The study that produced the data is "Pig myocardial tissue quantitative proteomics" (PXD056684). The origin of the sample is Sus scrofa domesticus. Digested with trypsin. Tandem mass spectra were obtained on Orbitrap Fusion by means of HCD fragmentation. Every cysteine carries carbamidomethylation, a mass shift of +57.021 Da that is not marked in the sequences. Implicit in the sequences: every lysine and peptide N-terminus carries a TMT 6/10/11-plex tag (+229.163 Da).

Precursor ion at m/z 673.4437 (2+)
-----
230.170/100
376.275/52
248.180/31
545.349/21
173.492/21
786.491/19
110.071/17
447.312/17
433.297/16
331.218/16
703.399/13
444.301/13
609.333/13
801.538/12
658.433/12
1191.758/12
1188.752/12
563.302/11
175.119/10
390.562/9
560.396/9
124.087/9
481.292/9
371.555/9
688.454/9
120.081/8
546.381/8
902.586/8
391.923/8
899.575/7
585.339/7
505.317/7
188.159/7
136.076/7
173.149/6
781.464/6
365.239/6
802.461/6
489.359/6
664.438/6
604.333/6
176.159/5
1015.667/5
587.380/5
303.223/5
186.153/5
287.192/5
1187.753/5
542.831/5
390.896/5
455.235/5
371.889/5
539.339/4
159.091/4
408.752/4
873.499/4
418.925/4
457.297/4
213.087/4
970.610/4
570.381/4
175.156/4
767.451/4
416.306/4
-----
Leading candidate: TLITQLAK (confidence 60%) or TLTIQLAK (confidence 35%)
The order of two neighbouring residues is in doubt.
Measured neutral mass: 1344.873 Da
Matched peaks (best match): y1+ = 376.275; y2+ = 447.312; y3+ = 560.396; y4+ = 688.454; y6+ = 902.586; y7+ = 1015.667; b1+ = 331.218; b2+ = 444.301; b4+ = 658.433; b5+ = 786.491; b6+ = 899.575; b7+ = 970.610; a1+ = 303.223; a2+ = 416.306; precursor-H2O++ = 664.438; cleaved tag = 230.170